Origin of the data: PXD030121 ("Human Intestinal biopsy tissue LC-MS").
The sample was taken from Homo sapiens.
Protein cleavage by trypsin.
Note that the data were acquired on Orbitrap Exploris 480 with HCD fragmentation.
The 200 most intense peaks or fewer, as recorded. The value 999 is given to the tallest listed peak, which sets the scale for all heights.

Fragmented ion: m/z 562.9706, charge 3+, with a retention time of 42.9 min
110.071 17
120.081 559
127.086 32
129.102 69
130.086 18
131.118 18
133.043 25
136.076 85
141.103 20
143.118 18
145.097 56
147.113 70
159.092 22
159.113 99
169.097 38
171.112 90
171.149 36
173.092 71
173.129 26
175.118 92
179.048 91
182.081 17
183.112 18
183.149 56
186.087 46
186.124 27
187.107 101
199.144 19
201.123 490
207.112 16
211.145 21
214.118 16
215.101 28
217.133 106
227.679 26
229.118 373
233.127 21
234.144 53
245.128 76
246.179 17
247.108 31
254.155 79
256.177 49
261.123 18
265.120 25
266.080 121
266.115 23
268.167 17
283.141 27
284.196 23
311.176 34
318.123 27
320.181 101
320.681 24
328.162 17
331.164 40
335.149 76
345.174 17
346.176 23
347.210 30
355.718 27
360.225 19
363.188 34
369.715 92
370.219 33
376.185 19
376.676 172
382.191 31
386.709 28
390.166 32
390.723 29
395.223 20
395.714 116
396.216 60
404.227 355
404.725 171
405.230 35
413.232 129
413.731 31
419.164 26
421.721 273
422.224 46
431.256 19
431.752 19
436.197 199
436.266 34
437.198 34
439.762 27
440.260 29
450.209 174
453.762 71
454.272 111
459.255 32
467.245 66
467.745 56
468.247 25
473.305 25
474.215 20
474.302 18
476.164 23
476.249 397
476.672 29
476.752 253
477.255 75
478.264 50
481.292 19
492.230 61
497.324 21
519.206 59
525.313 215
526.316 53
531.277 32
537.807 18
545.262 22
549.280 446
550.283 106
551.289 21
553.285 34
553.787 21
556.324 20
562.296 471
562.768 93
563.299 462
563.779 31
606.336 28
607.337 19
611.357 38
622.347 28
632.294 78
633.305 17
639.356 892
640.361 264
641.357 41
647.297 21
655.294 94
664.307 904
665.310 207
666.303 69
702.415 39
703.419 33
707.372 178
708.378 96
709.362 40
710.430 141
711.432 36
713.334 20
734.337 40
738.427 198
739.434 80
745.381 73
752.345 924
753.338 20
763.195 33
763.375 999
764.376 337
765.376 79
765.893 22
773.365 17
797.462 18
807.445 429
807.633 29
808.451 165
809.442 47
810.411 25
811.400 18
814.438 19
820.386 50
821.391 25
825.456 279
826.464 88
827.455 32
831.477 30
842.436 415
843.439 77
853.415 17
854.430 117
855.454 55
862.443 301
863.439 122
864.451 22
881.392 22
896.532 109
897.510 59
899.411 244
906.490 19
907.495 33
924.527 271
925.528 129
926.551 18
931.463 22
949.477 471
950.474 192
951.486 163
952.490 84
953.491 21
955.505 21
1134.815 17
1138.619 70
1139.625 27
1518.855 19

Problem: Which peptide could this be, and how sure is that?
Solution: RVPTANVSVVDLTC[Carbamidomethyl]R 99%

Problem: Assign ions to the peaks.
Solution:
y6 763.375
y5 664.307
b6 639.356
b2-NH3++ 120.081
internal-DL-CO 201.123
y8 949.477
y4 549.280
b8-H2O 807.445
internal-DL 229.118
b8-H2O++ 404.227
y6 iso1 764.376
y7 862.443
b8 825.456
b9 924.527
b6 iso1 640.361
b5 525.313
y5 iso1 665.310
y3 436.197
b7 738.427
y8 iso1 950.474
b8-H2O++ iso1 404.725
b8-H2O iso1 808.451
a7 710.430
b9 iso1 925.528
b8++ 413.232
y7 iso1 863.439
b4 454.272
a9 896.532
y4 iso1 550.283
internal-VS 187.107
b6++ 320.181
internal-VS-CO 159.113
b7++ 369.715
y1 175.118
b8 iso1 826.464
b7 iso1 739.434
y6 iso2 765.376
b5-H2O++ 254.155
y2 335.149
b9-H2O++ 453.762
internal-TA 173.092
b11 1138.619
internal-TA-CO 145.097
b5 iso1 526.316
b2 256.177
internal-AN 186.087
internal-VS-H2O 169.097
a6 611.357
internal-VV-CO 171.149
a7 iso1 711.432
b8-H2O++ iso2 405.230
b4-H2O 436.266
b6-H2O++ 311.176
y3 iso1 437.198
b7++ iso1 370.219
b9-NH3 907.495
y6++ 382.191
b8++ iso1 413.731
internal-VD 215.101
internal-NV-CO 186.124
y2-NH3 318.123
b11 iso1 1139.625
immonium C(cam) 133.043
b6++ iso1 320.681
y14++ 765.893
y8-H2O 931.463
y4 iso2 551.289
internal-VV 199.144
a8 797.462
internal-NV 214.118

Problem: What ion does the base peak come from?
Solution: The signal at m/z 763.375 corresponds to y6, namely the last 6 residues (VDLTCR), charge 1+.

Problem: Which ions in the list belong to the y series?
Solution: y1, y2, y3, y4, y5, y6, y7, y8 and y14.

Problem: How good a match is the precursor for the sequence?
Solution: The theoretical value, m/z 562.9700, yields a relative error of +1.0 ppm.

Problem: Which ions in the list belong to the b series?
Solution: b2, b4, b5, b6, b7, b8, b9 and b11.